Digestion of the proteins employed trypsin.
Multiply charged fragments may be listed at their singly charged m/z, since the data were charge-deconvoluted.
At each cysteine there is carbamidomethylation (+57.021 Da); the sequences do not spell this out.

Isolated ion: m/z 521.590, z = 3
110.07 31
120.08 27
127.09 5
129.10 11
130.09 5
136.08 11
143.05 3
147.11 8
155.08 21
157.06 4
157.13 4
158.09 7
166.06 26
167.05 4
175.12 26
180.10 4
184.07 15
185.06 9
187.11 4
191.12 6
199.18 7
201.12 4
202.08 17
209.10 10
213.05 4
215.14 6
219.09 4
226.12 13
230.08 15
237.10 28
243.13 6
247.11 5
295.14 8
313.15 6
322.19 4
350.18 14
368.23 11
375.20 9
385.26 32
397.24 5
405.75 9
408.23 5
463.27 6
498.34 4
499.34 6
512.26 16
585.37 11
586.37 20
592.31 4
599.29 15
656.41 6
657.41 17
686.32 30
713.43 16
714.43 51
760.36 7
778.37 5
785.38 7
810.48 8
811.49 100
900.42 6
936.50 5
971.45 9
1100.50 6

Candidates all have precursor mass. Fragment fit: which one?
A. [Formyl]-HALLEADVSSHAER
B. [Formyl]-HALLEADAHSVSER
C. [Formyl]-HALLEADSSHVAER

A, that is, [Formyl]-HALLEADVSSHAER.

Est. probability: 90%
Ion assignments:
110.07,imm(H)
158.09,y1-NH3
166.06,b1
175.12,y1
209.10,a2
219.09,b2-H2O
237.10,b2
322.19,a3
350.18,b3
375.20,y3
463.27,b4
512.26,y4
592.31,b5
599.29,y5
686.32,y6
760.36,b7-H2O
778.37,b7
785.38,y7
900.42,y8
971.45,y9
1100.50,y10